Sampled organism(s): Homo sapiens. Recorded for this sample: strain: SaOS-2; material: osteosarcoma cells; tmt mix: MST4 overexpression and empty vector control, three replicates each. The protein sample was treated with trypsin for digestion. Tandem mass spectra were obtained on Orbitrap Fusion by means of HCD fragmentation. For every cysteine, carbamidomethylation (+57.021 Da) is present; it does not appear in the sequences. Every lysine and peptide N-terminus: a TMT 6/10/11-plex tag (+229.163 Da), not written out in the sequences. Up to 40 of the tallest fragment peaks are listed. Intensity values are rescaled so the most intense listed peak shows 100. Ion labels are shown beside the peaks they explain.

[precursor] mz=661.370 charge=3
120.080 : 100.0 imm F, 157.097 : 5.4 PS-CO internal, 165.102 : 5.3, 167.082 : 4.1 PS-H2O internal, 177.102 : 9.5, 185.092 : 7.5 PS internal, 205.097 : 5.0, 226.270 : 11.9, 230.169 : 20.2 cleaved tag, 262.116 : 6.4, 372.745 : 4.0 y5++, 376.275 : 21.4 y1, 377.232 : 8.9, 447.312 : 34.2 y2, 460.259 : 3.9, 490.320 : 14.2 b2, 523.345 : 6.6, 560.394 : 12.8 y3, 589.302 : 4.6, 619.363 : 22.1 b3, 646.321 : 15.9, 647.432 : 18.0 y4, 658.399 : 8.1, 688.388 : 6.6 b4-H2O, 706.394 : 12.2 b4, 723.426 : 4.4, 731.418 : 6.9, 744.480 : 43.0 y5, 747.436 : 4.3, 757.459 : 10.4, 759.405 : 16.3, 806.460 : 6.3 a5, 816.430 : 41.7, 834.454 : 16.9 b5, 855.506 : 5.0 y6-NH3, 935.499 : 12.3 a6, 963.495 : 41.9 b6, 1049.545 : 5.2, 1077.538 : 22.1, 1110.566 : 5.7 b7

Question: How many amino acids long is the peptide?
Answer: It has 13 residues.

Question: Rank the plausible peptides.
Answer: {"FLESQEFQPSIAK": "99%"}

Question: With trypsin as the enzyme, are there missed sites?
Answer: Missed cleavages: none.

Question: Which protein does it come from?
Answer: Serine/threonine-protein phosphatase 2A 56 kDa regulatory subunit epsilon isoform (PPP2R5E, Q16537), residues 161 to 173.

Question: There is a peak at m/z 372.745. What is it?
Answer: The peak at m/z 372.745 is y5++: the last 5 residues (PSIAK), charge 2+.

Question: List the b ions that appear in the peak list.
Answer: b2, b3, b4, b5, b6 and b7.